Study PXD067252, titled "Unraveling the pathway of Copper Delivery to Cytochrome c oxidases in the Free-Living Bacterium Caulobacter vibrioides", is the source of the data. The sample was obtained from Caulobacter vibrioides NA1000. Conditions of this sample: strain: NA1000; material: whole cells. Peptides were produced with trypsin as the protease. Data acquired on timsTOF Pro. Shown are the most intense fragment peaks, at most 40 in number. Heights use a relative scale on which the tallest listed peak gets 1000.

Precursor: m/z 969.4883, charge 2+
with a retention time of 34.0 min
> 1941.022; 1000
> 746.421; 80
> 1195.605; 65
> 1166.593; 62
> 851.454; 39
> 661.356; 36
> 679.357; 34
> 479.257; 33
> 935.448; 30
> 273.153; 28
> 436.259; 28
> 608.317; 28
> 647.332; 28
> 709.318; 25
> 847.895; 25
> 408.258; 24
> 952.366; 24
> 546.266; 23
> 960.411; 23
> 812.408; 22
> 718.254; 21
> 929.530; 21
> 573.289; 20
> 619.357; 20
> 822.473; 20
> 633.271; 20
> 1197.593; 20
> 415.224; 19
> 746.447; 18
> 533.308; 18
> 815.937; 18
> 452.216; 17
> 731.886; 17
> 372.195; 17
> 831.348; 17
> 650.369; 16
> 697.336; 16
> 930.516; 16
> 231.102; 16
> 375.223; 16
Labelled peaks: 608.317 is y_6; 679.357 is y_7 +A; 1166.593 is y_12; 935.448 is b_9; 273.153 is a_3
Candidates, best first:
1. TAQATAEVYGPGIAGGYGVR: 0.60
2. none of these: 0.40
Precursor neutral mass: 1936.962 Da